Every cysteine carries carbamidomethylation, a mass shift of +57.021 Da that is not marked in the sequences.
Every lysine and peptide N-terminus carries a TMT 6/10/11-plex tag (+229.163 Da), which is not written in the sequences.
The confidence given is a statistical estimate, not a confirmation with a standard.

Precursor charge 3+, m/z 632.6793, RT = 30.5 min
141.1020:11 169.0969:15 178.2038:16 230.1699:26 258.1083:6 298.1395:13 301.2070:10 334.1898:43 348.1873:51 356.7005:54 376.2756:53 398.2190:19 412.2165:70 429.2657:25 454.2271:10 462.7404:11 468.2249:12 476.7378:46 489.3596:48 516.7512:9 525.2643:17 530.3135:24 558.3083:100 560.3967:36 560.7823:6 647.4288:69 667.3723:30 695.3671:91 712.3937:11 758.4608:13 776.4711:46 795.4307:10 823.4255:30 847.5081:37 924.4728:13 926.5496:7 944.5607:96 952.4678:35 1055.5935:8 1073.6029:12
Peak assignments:
558.31 b3
944.56 y7
695.37 b4
412.22 b5^2+
647.43 y4
376.28 y1
348.19 b4^2+
489.36 y2
776.47 y5
476.74 b6^2+
847.51 y6
560.40 y3
952.47 b6
823.43 b5
667.37 a4
230.17 whole tag
429.27 b2
530.31 a3
525.26 b7^2+
169.10 internal PA
298.14 internal EPA
758.46 y5-18
924.47 a6
1073.60 y8
468.22 b6-17^2+
141.10 internal PA-28
301.21 b1
795.43 a5
516.75 b7-17^2+
1055.59 y8-18
926.55 y7-18
258.11 internal QE
560.78 b8^2+
Rank 1: AQEHQEPAESALK
Probability correct: 99%
Mods: only the fixed ones; Monoisotopic mass: 1895.0154 Da; Error: +0.3 ppm; Matched intensity: 87%; Species: Mus musculus; Measured neutral mass: 1895.016 Da; Order not fixed by the main ion series: none

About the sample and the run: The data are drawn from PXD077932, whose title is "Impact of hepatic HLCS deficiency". Sampled organism(s): Mus musculus. The sample: run type: fraction series; material: liver; genotype: Hlcs floxed; time: 24 h fasted; tmt mix: eGFP-injected control and iCre-injected Hlcs liver knockout; fraction: 22. Proteins were cut into peptides with trypsin. MS instrument: Orbitrap Fusion Lumos | fragmentation: HCD.